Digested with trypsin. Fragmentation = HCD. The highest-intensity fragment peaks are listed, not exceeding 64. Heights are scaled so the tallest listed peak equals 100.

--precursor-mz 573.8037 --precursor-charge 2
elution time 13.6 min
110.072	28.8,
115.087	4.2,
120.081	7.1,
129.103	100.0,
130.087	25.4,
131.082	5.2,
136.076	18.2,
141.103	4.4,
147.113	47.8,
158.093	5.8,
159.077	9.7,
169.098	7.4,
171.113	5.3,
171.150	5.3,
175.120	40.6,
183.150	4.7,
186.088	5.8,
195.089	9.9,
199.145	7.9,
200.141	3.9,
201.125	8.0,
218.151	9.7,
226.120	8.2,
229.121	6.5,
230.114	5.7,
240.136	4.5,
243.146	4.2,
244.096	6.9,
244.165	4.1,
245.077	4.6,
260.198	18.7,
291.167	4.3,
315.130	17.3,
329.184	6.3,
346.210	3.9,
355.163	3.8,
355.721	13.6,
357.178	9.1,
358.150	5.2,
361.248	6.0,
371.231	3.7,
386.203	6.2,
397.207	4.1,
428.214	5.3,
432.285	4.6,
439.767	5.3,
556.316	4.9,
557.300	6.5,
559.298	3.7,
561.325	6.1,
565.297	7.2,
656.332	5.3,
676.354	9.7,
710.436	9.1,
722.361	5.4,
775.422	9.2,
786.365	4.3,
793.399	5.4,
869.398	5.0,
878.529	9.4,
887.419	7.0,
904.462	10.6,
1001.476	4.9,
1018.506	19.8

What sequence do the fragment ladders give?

The precursor sits at m/z 573.8037 with charge 2+, so the neutral mass is 1145.593 Da.

y series, read from the C-terminus, starting from water plus a proton (19.018):
y1 147.113: +128.095 = K
y2 260.198: +113.085 = L/I
y3 361.248: +101.050 = T
y4 432.285: +71.037 = A
y5 561.325: +129.040 = E
y6 676.354: +115.029 = D
y7 775.422: +99.068 = V
y8 904.462: +129.040 = E
y9 1018.506: +114.044 = N
From: last y ion; to: whole peptide (MH+); difference: 128.09 = K

b series | from N-terminus | start H+ (1.007):
b2 243.146: +242.139 = perhaps E + L/I, or K + N (order unknown)
b ion 786.365: +543.219 = residues not identified by this step
b ion 887.419: +101.054 = T
End of the b ladder to MH+ - H2O: 241.17 = perhaps K + L/I (order unknown)

KNEVDEATLK is the matched peptide, and its calculated mass is 1145.593 Da. The masses do not tell L from I, so that choice is not read from the ladders.

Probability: 0.99
Annotation: 147.113 y1, 260.198 y2, 361.248 y3, 432.285 y4, 561.325 y5, 676.354 y6, 775.422 y7, 904.462 y8, 1018.506 y9, 243.146 b2, 786.365 b7, 887.419 b8, 129.103 y1-H2O, 130.087 y1-NH3, 1001.476 y9-NH3, 226.120 b2-NH3, 355.163 b3-NH3, 869.398 b8-H2O, 565.297 parent-NH3++